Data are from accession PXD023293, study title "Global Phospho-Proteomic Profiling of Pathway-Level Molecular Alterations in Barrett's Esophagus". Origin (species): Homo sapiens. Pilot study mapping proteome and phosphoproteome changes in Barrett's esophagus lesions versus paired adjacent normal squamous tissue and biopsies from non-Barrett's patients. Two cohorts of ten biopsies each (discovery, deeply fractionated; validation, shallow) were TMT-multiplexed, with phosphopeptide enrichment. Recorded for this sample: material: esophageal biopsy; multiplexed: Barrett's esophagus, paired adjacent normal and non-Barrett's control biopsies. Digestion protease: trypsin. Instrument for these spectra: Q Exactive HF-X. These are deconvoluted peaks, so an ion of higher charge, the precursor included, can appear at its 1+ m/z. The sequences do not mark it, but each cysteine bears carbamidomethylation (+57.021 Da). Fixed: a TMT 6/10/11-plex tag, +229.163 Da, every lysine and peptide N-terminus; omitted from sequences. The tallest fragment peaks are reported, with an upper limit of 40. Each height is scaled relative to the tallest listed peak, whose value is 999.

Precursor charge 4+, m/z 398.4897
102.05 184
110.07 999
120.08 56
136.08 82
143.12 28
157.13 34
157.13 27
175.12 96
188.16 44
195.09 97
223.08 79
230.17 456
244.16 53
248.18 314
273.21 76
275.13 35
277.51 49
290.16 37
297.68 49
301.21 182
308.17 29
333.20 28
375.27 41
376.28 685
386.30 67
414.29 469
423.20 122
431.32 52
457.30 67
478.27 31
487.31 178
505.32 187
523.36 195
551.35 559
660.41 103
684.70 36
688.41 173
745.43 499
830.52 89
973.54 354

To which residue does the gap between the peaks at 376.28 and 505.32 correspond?
Gap of 129.04 observed, consistent with residue mass 129.04 for glutamate (E).

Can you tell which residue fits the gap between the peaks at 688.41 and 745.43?
The spacing of 57.02 matches glycine (G), whose residue mass is 57.02.

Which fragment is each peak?
y1 376.28
y2 505.32
b1 301.21
b2 414.29
b3 551.35
b4 688.41
b5 745.43
b7 973.54
y2-H2O 487.31
y2-H2O²⁺ 244.16
b7-H2O²⁺ 478.27
a1 273.21
a2 386.30
a3 523.36
a4 660.41
internal HG 195.09
internal HH 275.13
internal HGI 308.17
internal HGID 423.20
Imm-E 102.05
Imm-H 110.07
tag ion 230.17

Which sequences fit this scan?
* ALHHGIDLEK [99%]

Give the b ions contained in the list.
b1, b2, b3, b4, b5 and b7.

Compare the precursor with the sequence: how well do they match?
m/z (calc) = 398.4897; error = +0.1 ppm.

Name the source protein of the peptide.
Aspartate--tRNA ligase, cytoplasmic (DARS1, P14868), residues 442 to 451.